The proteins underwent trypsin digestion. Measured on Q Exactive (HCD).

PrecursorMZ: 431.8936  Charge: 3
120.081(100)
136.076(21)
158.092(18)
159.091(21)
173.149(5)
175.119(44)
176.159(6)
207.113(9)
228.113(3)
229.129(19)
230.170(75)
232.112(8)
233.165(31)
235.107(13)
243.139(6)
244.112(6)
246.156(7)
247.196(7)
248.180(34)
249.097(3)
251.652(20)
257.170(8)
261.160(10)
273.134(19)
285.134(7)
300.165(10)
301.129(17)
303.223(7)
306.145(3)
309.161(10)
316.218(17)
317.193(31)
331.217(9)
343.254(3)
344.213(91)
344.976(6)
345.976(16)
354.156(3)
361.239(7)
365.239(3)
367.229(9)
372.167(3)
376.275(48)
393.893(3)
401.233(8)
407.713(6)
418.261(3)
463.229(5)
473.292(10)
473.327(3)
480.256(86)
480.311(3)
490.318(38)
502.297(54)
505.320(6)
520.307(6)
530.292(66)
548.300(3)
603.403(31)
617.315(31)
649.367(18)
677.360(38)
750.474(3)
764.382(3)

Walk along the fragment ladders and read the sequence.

The precursor ion at m/z 431.8936 carries charge 3+, so its neutral mass is 1292.659 Da.

The y ladder begins at 19.018 (water plus a proton) and is read from the C-terminus:
y1 175.119: +156.101 = R
y2 246.156: +71.037 = A
y3 317.193: +71.037 = A
y4 480.256: +163.063 = Y
y5 617.315: +137.059 = H
y6 764.382: +147.067 = F
Taking the last y ion from MH+ leaves 529.28 = maybe H + Y, or N + W, after taking off the terminal +229.16; order not shown

Starting from a proton (1.007), the b series reads from the N-terminus:
b1 344.213: +343.206 = N with the terminal +229.16
b2 530.292: +186.079 = W
b3 677.360: +147.068 = F

The matching peptide is [+229.1629]-NWFHYAAR; 1292.662 Da is its calculated mass.

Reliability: 0.99
Fragment matches:
120.08: F immonium
136.08: Y immonium
158.09: y1-NH3
159.09: W immonium
175.12: y1
207.11: internal-YA-CO
229.13: y2-NH3
230.17: tag ion
235.11: internal-YA
246.16: y2
273.13: internal-HY-CO
285.13: internal-FH
300.17: y3-NH3
301.13: internal-HY
306.15: internal-YAA
309.16: y5++
316.22: a1
317.19: y3
344.21: b1
372.17: internal-HYA
407.71: b4++
463.23: y4-NH3
480.26: y4
502.30: a2
530.29: b2
617.32: y5
649.37: a3
677.36: b3
764.38: y6